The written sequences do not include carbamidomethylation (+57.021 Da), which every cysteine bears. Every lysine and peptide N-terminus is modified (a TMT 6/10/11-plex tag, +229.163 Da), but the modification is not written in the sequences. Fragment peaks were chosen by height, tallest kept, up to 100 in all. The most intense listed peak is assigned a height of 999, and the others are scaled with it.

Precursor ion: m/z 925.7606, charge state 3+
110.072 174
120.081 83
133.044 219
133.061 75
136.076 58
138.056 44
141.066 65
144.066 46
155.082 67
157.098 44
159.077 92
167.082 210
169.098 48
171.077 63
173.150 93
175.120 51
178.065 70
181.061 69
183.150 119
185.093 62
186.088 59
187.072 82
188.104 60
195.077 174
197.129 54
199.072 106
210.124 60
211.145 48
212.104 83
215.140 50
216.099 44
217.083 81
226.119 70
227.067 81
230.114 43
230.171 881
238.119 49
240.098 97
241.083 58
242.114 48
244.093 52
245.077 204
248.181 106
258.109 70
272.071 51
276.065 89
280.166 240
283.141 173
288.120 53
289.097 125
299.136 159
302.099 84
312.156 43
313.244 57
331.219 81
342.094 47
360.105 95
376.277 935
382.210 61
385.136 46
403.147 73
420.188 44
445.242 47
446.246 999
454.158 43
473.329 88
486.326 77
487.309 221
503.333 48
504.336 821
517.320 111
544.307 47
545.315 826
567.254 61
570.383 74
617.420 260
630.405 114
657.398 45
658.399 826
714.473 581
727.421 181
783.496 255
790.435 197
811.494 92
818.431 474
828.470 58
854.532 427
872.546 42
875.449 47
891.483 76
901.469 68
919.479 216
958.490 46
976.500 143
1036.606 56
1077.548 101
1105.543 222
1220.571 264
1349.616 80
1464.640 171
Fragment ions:
376.277	y(1)
504.336	y(2)
617.420	y(3)
714.473	y(4)
331.219	b(1)
446.246	b(2)
545.315	b(3)
658.399	b(4)
818.431	b(5)
919.479	b(6)
976.500	b(7)
1105.543	b(8)
1220.571	b(9)
1349.616	b(10)
1464.640	b(11)
486.326	y(2)-H2O
487.309	y(2)-NH3
783.496	y(5)-H3PO4
854.532	y(6)-H3PO4
901.469	b(6)-H2O
958.490	b(7)-H2O
517.320	a(3)
630.405	a(4)
790.435	a(5)
891.483	a(6)
1077.548	a(8)
141.066	TG-H2O internal
159.077	TG internal
183.150	PL-CO internal
187.072	GE internal
211.145	PL internal
217.083	ED-CO internal
227.067	ED-H2O internal
245.077	ED internal
276.065	DC internal
288.120	TGE internal
289.097	CQ internal
302.099	GED internal
342.094	DED-H2O internal
360.105	DED internal
403.147	TGED internal
133.044	immonium C(cam)
230.171	cleaved tag
First choice: TDVLCTGEDEDCQAAS(+79.97)PLQK
Est. probability: 0.99
Mods: phosphorylation on S16; Measured neutral mass: 2774.260 Da; Order taken from the database: C12-S16

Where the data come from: Taxon: Mus musculus. Experimental condition: strain: C57BL/6J; material: pancreatic islets.